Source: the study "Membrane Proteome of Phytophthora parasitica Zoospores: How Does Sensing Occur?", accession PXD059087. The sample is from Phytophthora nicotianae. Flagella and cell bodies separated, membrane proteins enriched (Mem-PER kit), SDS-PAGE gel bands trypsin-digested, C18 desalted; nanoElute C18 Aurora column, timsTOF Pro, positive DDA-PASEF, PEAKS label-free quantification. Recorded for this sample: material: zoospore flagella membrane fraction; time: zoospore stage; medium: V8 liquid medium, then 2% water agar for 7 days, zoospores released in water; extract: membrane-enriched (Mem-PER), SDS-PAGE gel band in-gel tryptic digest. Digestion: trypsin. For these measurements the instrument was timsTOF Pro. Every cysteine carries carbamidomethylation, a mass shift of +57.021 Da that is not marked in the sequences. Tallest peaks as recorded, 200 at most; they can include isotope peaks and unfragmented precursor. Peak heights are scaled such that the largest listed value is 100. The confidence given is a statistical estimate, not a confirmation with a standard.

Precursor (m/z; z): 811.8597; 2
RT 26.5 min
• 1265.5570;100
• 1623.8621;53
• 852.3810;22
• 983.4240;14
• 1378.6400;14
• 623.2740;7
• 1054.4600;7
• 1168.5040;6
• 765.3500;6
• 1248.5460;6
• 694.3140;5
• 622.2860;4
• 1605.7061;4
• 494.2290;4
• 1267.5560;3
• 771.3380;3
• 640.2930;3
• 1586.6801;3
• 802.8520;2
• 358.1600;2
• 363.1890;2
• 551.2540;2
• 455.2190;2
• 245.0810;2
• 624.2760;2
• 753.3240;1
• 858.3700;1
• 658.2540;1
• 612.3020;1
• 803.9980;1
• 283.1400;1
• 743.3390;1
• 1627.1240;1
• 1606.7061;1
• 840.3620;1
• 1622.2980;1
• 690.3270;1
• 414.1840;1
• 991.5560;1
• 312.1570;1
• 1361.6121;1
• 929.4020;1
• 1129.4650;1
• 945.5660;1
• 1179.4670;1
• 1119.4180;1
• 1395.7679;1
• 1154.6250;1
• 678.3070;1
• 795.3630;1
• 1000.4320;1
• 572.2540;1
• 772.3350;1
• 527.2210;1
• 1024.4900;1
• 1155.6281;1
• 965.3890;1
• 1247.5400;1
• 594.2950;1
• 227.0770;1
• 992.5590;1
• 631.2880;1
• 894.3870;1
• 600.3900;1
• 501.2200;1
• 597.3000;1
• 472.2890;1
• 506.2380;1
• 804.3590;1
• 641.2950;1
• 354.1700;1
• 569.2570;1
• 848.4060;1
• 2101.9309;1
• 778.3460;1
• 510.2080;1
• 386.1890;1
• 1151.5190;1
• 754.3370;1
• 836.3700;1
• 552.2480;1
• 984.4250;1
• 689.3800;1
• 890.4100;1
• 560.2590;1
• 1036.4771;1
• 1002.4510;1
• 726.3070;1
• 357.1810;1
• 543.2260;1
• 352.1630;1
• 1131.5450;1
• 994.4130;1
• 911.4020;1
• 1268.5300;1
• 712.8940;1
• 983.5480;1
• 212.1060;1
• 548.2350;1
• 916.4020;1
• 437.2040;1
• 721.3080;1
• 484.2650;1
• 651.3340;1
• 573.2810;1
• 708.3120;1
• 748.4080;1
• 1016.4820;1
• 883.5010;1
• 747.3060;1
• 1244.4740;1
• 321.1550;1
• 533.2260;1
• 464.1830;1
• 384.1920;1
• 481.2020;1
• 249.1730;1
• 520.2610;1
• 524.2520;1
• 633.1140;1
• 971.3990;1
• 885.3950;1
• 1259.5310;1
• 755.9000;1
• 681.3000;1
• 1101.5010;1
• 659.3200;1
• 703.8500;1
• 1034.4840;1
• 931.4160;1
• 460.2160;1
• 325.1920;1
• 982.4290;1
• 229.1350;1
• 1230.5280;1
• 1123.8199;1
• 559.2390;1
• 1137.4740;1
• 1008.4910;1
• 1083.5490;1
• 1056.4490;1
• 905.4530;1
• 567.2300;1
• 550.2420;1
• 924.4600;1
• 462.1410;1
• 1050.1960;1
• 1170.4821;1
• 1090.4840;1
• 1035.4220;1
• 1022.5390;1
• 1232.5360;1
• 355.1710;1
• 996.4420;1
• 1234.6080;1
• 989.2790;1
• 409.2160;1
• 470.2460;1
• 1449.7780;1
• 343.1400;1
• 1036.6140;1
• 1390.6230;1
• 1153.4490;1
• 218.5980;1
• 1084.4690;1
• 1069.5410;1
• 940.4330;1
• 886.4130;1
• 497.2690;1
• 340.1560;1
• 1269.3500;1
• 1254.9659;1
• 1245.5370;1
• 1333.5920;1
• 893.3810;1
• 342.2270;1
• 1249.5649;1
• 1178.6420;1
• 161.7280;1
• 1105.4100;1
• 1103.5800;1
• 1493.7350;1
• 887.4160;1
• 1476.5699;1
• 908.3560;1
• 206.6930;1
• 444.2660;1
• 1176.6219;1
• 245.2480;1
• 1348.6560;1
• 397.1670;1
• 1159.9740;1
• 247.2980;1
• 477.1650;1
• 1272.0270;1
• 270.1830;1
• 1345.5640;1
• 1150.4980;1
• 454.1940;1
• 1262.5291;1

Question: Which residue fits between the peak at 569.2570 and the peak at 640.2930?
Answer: The residue matching the gap of 71.0360 is alanine (A), residue mass 71.0371.

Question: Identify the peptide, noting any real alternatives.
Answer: Q(+0.98)DLPNAMSAAEMTDK
Match probability: 98%
Alternatives: none

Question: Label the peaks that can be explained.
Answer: 212.1060 is int. PN, 245.0810 is b2, 283.1400 is int. PNA, 340.1560 is b3-H2O, 358.1600 is b3, 363.1890 is y3, 414.1840 is int. PNAM, 437.2040 is b4-H2O, 455.2190 is b4, 477.1650 is int. EMTD, 494.2290 is y4, 551.2540 is b5-H2O, 569.2570 is b5, 572.2540 is int. PNAMSA, 612.3020 is a6, 622.2860 is b6-H2O, 623.2740 is y5, 624.2760 is y5 13C, 640.2930 is b6, 641.2950 is b6 13C, 694.3140 is y6, 743.3390 is a7, 753.3240 is b7-H2O, 765.3500 is y7, 771.3380 is b7, 772.3350 is b7 13C, 802.8520 is precursor-H2O(2+), 840.3620 is b8-H2O, 852.3810 is y8, 858.3700 is b8, 911.4020 is b9-H2O, 929.4020 is b9, 982.4290 is b10-H2O, 983.4240 is y9, 984.4250 is y9 13C, 1054.4600 is y10, 1150.4980 is y11-H2O, 1168.5040 is y11, 1247.5400 is y12-H2O, 1265.5570 is y12, 1361.6121 is y13-NH3, 1378.6400 is y13

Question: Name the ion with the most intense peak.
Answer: Peak at m/z 1265.5570, assigned y12: the last 12 residues (PNAMSAAEMTDK), charge 1+.

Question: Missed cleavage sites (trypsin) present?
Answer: Missed sites: 0.